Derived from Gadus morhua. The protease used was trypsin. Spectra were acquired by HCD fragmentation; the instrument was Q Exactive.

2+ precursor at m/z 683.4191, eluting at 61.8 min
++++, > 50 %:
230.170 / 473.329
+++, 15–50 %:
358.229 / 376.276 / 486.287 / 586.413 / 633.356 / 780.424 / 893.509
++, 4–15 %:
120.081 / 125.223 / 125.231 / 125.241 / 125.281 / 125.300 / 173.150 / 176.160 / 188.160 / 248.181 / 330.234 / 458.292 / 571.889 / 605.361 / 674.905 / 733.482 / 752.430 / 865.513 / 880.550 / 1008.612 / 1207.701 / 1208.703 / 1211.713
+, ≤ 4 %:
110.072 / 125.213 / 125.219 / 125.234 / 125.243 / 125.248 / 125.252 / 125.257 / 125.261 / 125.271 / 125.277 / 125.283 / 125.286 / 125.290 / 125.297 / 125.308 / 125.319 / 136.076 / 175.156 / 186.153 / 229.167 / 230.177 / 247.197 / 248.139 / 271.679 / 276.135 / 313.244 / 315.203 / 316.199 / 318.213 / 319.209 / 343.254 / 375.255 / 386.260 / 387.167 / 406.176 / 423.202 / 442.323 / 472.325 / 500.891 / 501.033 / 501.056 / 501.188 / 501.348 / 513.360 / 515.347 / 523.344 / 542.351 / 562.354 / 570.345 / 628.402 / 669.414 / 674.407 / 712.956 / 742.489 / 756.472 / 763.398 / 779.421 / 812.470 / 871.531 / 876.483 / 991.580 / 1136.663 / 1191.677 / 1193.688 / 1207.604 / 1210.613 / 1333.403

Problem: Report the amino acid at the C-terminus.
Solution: The residue is lysine (K).

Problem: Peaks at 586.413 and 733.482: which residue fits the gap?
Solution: A gap of 147.069 fits phenylalanine (F), residue mass 147.068.

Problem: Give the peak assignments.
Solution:
376.28	y1 +K[+229.1629]
473.33	y2 +P
586.41	y3 +L
733.48	y4 +F
880.55	y5 +F
1008.61	y6 +Q
358.23	b1 +[+229.1629]-Q
486.29	b2 +Q
633.36	b3 +F
780.42	b4 +F
893.51	b5 +L
991.58	y6-NH3
763.40	b4-NH3
876.48	b5-NH3
330.23	a1
458.29	a2
605.36	a3
752.43	a4
865.51	a5
674.41	precursor-H2O(2+)
674.91	precursor-NH3(2+)
248.14	internal-QF-CO
276.14	internal-QF
423.20	internal-QFF
120.08	imm. F
230.17	whole tag

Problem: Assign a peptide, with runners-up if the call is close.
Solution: [+229.1629]-QQFFLPK[+229.1629]
ID confidence: confident, 99%

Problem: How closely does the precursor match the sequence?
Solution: +1.1 ppm, based on a calculated m/z of 683.4184.

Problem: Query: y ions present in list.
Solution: y1, y2, y3, y4, y5 and y6.